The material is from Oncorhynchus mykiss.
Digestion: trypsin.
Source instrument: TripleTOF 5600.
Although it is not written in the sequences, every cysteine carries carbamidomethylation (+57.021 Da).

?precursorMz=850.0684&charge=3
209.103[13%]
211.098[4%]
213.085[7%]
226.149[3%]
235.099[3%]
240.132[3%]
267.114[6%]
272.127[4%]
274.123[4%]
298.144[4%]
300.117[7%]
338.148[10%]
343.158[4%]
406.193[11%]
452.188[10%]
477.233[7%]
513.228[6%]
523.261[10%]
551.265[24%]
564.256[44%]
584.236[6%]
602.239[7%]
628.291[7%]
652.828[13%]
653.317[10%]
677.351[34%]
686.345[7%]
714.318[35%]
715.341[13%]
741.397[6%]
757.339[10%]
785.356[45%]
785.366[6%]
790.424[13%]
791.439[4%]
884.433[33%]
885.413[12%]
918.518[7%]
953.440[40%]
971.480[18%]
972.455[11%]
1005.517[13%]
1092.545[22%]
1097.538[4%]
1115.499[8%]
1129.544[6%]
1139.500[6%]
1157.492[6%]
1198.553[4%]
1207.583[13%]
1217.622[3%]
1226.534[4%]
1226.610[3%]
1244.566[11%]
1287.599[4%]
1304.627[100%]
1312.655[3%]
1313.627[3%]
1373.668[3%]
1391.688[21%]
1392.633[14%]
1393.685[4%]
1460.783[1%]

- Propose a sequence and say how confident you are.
  1. AHEGGVYAVSWSPDSSQLISASGDK, 99%

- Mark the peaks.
  406.193 [y4+] | 477.233 [y5+] | 564.256 [y6+] | 677.351 [y7+] | 790.424 [y8+] | 1005.517 [y10+] | 1092.545 [y11+] | 1207.583 [y12+] | 1304.627 [y13+] | 652.828 [y13++] | 1391.688 [y14+] | 209.103 [b2+] | 338.148 [b3+] | 452.188 [b5+] | 551.265 [b6+] | 714.318 [b7+] | 785.356 [b8+] | 884.433 [b9+] | 1244.566 [b12+] | 274.123 [y6-NH3++] | 1287.599 [y13-NH3+] | 1373.668 [y14-H2O+] | 1097.538 [y22-NH3++] | 953.440 [b10-H2O+] | 523.261 [a6+] | 213.085 [int PD] | 300.117 [int SPD] | 628.291 [int PDSSQL]

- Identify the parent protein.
  WD repeat domain 1 (A0A8K9XJT8), residues 233 to 257 (not unique: other genes encoding it, 8).

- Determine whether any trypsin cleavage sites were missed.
  None were missed.